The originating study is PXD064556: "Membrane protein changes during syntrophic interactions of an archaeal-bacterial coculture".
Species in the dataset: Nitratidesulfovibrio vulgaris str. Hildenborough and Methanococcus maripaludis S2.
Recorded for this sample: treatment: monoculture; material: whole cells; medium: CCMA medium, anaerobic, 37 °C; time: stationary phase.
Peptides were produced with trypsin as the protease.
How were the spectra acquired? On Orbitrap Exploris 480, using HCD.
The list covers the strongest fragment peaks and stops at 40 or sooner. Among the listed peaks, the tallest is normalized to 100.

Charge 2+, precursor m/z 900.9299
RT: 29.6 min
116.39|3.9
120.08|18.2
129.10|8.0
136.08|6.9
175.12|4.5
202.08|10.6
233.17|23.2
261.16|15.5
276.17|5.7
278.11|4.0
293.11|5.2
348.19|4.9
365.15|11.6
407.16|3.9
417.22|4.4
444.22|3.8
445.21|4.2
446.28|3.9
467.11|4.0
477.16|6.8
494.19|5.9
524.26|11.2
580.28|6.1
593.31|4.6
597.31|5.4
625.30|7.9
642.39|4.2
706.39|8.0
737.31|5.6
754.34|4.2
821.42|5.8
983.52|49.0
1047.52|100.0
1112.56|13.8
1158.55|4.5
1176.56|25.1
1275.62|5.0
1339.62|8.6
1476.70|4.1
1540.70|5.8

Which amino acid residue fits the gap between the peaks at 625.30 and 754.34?
The spacing of 129.04 matches glutamate (E), whose residue mass is 129.04.

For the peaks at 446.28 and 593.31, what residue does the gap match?
The distance between the peaks is 147.03, which fits the residue mass of methionine (M) with oxidation, 147.04.

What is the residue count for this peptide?
15 residues long.

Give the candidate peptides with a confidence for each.
FLSNYEPEDIM[Oxidation]AVTR
P(correct): 99%

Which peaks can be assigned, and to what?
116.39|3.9 none
120.08|18.2 imm. F
129.10|8.0 none
136.08|6.9 imm. Y
175.12|4.5 y1
202.08|10.6 internal-SN
233.17|23.2 a2
261.16|15.5 b2
276.17|5.7 y2
278.11|4.0 internal-NY
293.11|5.2 internal-YE
348.19|4.9 b3
365.15|11.6 internal-SNY
407.16|3.9 internal-NYE
417.22|4.4 none
444.22|3.8 b4-H2O
445.21|4.2 b4-NH3
446.28|3.9 y4
467.11|4.0 none
477.16|6.8 none
494.19|5.9 internal-SNYE
524.26|11.2 y9++
580.28|6.1 none
593.31|4.6 y5
597.31|5.4 a5
625.30|7.9 b5
642.39|4.2 y6-CH4SO
706.39|8.0 y6
737.31|5.6 b6-NH3
754.34|4.2 b6
821.42|5.8 y7
983.52|49.0 y9-CH4SO
1047.52|100.0 y9
1112.56|13.8 y10-CH4SO
1158.55|4.5 y10-H2O
1176.56|25.1 y10
1275.62|5.0 y11-CH4SO
1339.62|8.6 y11
1476.70|4.1 y13-CH4SO
1540.70|5.8 y13

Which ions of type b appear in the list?
b2, b3, b5 and b6.

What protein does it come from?
Small ribosomal subunit protein uS2 (rps2, Q6LZG2, Methanococcus maripaludis), residues 59 to 73.

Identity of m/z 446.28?
Ion: y4. m/z: 446.28. Corresponds to the last 4 residues (AVTR), charge 1+.